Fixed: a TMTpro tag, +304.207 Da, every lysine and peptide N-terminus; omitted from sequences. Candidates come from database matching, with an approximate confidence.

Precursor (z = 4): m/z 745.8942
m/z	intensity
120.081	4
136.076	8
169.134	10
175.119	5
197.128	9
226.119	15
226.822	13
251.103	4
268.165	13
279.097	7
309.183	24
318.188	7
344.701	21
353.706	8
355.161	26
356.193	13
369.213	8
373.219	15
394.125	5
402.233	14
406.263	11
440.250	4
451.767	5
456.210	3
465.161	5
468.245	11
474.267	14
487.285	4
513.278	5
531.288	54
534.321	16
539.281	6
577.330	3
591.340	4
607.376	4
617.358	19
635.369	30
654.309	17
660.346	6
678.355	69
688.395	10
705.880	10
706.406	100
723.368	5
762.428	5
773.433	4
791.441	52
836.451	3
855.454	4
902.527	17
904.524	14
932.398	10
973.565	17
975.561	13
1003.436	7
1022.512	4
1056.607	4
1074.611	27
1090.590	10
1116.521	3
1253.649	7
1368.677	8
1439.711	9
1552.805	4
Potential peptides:
#1 TQTAPVATPQELADYDAIIFGTPTR (prob. 0.99)
Modifications: only the fixed ones
Formula: C127[13C]7H211N31[15N]2O43
Monoisotopic mass: 2979.5514 Da
Mass error: -1.2 ppm
Cleavages seen: 20 of 24
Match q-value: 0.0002
Peaks accounted for: 120.081: Imm-F, 136.076: Imm-Y, 169.134: int PV-CO, 175.119: y(1), 197.128: int PV, 226.119: int PQ, 251.103: int DY-CO, 268.165: int APV, 279.097: int DY, 355.161: int PQE, 356.193: y(3)-NH3, 369.213: int TAPV, 373.219: y(3), 394.125: int DYD, 406.263: b(1), 456.210: int TPQE, 465.161: int ADYD, 468.245: int PQEL, 474.267: y(4), 513.278: y(5)-H2O, 531.288: y(5), 534.321: b(2), 539.281: int PQELA, 607.376: a(3), 617.358: b(3)-H2O, 635.369: b(3), 654.309: int PQELAD, 660.346: y(6)-H2O, 678.355: y(6), 688.395: b(4)-H2O, 706.406: b(4), 773.433: y(7)-H2O, 791.441: y(7), 902.527: b(6), 904.524: y(8), 973.565: b(7), 975.561: y(9), 1056.607: b(8)-H2O, 1074.611: b(8), 1090.590: y(10), 1253.649: y(11), 1368.677: y(12), 1439.711: y(13), 1552.805: y(14)

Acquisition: Proteins were cut into peptides with trypsin. Acquired on Orbitrap Fusion Lumos.